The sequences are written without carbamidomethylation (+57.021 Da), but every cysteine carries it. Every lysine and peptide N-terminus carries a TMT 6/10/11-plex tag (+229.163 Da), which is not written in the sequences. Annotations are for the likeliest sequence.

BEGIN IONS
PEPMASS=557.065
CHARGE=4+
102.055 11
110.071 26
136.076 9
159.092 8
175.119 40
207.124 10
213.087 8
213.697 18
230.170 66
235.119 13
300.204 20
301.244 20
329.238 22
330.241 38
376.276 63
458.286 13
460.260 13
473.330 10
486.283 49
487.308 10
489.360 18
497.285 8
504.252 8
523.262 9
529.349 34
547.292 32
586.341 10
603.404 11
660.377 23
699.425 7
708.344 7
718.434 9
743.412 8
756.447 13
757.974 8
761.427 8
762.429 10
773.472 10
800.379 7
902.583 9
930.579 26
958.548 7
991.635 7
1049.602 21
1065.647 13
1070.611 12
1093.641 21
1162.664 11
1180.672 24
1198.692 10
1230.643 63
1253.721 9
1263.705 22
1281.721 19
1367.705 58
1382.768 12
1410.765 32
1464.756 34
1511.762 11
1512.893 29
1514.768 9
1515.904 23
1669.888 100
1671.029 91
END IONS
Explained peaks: 102.055 immonium E, 136.076 immonium Y, 230.170 cleaved tag, 376.276 y1+, 489.360 y2+, 603.404 y3+, 718.434 y4+, 902.583 a4+, 930.579 b4+, 1065.647 a5+, 1093.641 b5+, 1162.664 b6-H2O+, 1180.672 b6+, 1253.721 a7+, 1263.705 b7-H2O+, 1281.721 b7+, 1382.768 a8+, 1410.765 b8+
Putative peptide: NKQTYSTEPN[Deamidated]NLK
Confidence in the match: fairly high
Other possibilities: NKQTYSTEPNN[Deamidated]LK - very low
Modified residues: deamidation on N10
Formula: C89[13C]12H164N21[15N]3O31
Monoisotopic mass: 2224.2308 Da
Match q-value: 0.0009
Protein: Large ribosomal subunit protein eL28 (RPL28, P46779)
Protein positions: 21-33
Organism: Homo sapiens
Precursor neutral mass: 2224.231 Da
Order taken from the database: N1-T4

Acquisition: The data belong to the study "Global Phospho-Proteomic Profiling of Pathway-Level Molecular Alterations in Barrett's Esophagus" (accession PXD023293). The sample was prepared from Homo sapiens. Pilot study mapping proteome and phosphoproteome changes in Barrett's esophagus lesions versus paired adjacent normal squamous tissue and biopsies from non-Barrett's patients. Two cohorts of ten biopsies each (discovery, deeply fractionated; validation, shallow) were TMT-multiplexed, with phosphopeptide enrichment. Experimental condition: material: esophageal biopsy; multiplexed: Barrett's esophagus, paired adjacent normal and non-Barrett's control biopsies. Digestion of the proteins employed trypsin. Instrument = Q Exactive HF-X. Charge deconvolution was applied to those fragments whose charge was readable.